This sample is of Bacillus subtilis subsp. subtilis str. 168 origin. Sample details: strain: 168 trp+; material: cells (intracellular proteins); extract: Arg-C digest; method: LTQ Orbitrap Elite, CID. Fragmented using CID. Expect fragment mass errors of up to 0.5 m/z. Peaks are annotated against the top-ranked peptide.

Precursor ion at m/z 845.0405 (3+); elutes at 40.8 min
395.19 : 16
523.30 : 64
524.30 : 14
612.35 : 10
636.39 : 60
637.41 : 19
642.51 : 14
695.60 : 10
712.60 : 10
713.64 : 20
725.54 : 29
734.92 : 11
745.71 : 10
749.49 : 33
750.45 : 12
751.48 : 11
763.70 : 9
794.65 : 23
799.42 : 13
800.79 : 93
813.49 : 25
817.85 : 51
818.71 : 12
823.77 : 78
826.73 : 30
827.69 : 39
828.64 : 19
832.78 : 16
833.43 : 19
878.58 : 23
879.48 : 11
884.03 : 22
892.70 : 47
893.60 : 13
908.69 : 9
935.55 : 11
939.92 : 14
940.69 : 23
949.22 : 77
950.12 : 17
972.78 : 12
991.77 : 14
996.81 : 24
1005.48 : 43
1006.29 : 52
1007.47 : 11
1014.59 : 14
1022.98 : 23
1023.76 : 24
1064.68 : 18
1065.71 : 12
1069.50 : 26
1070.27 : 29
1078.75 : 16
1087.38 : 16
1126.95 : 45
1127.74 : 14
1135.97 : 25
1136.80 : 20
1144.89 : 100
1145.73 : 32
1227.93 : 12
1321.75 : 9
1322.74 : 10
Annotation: 908.69 is y15(2+) | 1023.76 is y17(2+) +TE | 1144.89 is y20(2+) +DGA | 1321.75 is b12 | 734.92 is b13(2+) +F | 827.69 is b15(2+) +GE | 892.70 is b16(2+) +E | 949.22 is b17(2+) +L | 1005.48 is b18(2+) +I | 1069.50 is b19(2+) +K | 1126.95 is b20(2+) +N(deam) | 800.79 is b21(3+) +M(ox) | 799.42 is b8-H2O | 939.92 is b17-H2O(2+) | 763.70 is b14(2+) or y20(3+) | 1087.38 is y19(2+) or b10-H2O
Best candidate: LMDGATEVKC(cam)SEFGEELIKN(deam)M(ox)D (more likely than not, 65%); alternatively LMDGATEVKC(cam)SEFGEELIKNM(ox)D at M+1 (less likely, 10%)
Neutral mass: 2532.100 Da